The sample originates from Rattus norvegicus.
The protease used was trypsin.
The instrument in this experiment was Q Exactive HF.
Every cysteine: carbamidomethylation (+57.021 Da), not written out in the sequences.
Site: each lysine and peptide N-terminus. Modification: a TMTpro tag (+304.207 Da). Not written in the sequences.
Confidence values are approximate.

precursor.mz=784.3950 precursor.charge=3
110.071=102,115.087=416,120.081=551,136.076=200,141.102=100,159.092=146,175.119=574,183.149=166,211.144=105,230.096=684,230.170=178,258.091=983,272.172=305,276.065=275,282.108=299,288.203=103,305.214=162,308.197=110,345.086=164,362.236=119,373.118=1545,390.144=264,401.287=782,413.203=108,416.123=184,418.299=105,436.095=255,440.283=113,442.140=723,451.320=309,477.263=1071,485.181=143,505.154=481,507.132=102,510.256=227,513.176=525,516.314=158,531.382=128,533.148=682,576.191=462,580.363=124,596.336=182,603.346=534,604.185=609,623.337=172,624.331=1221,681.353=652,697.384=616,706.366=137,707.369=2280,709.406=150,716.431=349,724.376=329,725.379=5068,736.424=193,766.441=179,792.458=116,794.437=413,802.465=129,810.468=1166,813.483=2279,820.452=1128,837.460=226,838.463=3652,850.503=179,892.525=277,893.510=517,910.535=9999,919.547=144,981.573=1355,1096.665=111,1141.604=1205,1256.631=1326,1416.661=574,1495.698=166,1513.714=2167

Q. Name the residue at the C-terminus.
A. Arginine (R)

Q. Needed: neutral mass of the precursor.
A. With 1.00728 as the proton mass, (m/z − 1.00728) × 3 = 2350.163 Da.

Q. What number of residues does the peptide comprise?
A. The peptide has 18 residues.

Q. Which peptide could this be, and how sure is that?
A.
1. GDFTIPCDCAPPLSDLLR 99%

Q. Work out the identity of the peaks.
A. [(120.081, "immonium F"), (175.119, "y1"), (183.149, "internal IP-CO"), (211.144, "internal IP"), (230.096, "internal PC-CO"), (258.091, "internal PC"), (276.065, "internal CD"), (288.203, "y2"), (305.214, "cleaved tag"), (308.197, "internal PPL"), (362.236, "b1"), (373.118, "internal PCD"), (401.287, "y3"), (413.203, "internal PLSD"), (436.095, "internal CDC"), (477.263, "b2"), (507.132, "internal CDCA"), (510.256, "internal PPLSD"), (516.314, "y4"), (533.148, "internal PCDC"), (596.336, "a3"), (603.346, "y5"), (604.185, "internal PCDCA"), (623.337, "internal PPLSDL"), (624.331, "b3"), (697.384, "a4"), (707.369, "b4-H2O"), (716.431, "y6"), (725.379, "b4"), (810.468, "a5"), (813.483, "y7"), (820.452, "b5-H2O"), (838.463, "b5"), (892.525, "y8-H2O"), (893.510, "y8-NH3"), (910.535, "y8"), (981.573, "y9"), (1141.604, "y10"), (1256.631, "y11"), (1416.661, "y12"), (1495.698, "y13-H2O"), (1513.714, "y13")]

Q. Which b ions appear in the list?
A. b1, b2, b3, b4 and b5.